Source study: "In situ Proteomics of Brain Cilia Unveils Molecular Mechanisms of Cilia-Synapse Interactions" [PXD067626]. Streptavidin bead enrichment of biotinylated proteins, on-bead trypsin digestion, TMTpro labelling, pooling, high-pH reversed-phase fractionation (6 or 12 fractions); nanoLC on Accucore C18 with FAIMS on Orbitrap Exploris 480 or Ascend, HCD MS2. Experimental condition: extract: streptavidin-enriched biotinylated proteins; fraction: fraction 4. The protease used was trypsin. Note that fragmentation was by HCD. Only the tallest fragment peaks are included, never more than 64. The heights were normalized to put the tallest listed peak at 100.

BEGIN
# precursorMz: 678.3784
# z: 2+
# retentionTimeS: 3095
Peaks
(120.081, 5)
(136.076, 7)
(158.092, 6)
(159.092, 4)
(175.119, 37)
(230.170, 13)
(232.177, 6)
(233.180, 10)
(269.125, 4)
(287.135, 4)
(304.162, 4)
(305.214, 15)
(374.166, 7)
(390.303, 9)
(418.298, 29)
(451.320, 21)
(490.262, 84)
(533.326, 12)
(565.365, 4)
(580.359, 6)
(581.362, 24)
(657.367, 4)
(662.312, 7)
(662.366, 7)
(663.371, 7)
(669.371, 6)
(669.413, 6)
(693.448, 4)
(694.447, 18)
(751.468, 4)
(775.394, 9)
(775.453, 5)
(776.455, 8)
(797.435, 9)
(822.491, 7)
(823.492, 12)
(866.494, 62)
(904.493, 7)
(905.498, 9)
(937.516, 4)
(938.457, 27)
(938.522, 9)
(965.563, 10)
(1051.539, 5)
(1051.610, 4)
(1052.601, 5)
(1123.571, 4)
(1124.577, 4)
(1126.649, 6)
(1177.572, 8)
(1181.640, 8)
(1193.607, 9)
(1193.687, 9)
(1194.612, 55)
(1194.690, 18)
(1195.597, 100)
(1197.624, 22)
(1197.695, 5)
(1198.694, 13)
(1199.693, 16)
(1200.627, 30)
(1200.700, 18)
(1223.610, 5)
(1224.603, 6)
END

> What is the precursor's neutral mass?
With 1.00728 as the proton mass, (m/z − 1.00728) × 2 = 1354.742 Da.

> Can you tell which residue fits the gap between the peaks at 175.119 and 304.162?
The gap is 129.043, which matches glutamate (E), residue mass 129.043.

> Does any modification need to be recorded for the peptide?
Yes, namely a TMTpro tag on the N-terminus.

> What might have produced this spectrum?
  [+304.2071]-LYLGDVSER (confident)

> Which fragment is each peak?
immonium Y at 136.076, y1-NH3 at 158.092, y1 at 175.119, y2-NH3 at 287.135, y2 at 304.162, cleaved tag at 305.214, y3-NH3 at 374.166, a1 at 390.303, b1 at 418.298, y4 at 490.262, b2 at 581.362, y6 at 662.312, prec-H2O++ at 669.371, b3 at 694.447, b4 at 751.468, y7 at 775.394, b5 at 866.494, y8 at 938.457, b6 at 965.563, b7 at 1052.601, b8 at 1181.640

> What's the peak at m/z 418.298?
m/z 418.298 represents b1, namely the first residue (L), charge 1+.